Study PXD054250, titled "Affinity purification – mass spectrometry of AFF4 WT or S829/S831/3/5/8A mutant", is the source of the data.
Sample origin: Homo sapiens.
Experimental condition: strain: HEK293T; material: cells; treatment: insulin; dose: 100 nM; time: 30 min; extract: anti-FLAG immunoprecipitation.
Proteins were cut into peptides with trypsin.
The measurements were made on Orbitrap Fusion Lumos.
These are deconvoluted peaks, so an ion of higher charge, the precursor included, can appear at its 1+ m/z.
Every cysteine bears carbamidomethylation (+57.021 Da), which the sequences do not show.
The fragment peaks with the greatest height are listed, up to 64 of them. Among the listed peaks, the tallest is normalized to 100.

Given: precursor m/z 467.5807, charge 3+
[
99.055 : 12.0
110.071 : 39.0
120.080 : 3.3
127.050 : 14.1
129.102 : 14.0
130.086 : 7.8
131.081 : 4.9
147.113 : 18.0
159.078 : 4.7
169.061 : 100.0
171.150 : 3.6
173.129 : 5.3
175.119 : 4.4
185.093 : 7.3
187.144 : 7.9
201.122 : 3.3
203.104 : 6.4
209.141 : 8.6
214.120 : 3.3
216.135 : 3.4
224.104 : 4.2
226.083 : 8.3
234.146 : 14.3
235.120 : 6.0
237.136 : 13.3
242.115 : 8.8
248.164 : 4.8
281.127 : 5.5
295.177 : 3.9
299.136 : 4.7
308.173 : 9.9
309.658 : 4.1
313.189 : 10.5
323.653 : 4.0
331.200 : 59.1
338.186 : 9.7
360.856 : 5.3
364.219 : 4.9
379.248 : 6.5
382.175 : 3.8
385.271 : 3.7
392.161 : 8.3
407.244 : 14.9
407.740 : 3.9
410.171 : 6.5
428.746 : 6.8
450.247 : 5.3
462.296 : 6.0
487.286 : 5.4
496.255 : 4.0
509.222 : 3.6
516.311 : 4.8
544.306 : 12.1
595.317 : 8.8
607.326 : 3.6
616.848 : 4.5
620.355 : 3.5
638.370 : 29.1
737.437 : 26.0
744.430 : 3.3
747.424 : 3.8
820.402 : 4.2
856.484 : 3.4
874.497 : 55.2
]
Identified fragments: y_1 +K at 147.11, y_2 +S at 234.15, y_3 +P at 331.20, y_6 +GIH at 638.37, y_7 +V at 737.44, y_8 +H at 874.50, y_9++ +V at 487.29, y_12++ +GTT at 616.85, b_2 +AN[-17.0265] at 169.06, b_3 +G at 226.08, b_9 at 820.40, y_1-H2O at 129.10, y_1-NH3 at 130.09, y_2-H2O at 216.14, y_3-H2O at 313.19, y_4-H2O at 450.25, y_6-H2O at 620.36, y_8-H2O at 856.48, y_8-H2O++ at 428.75, b_5-H2O at 410.17, b_7-H2O++ at 323.65, internal-GT-CO at 131.08, internal-GT at 159.08, internal-PS at 185.09, internal-TT at 203.10, internal-VH-CO at 209.14, internal-HP at 235.12, internal-VH at 237.14, internal-GIH at 308.17, internal-TVH at 338.19, internal-HVGI at 407.24, imm H at 110.07
Top hit: AN[-17.0265]GTTVHVGIHPSK (75%) or something unlisted (25%)
Observed mass: 1399.720 Da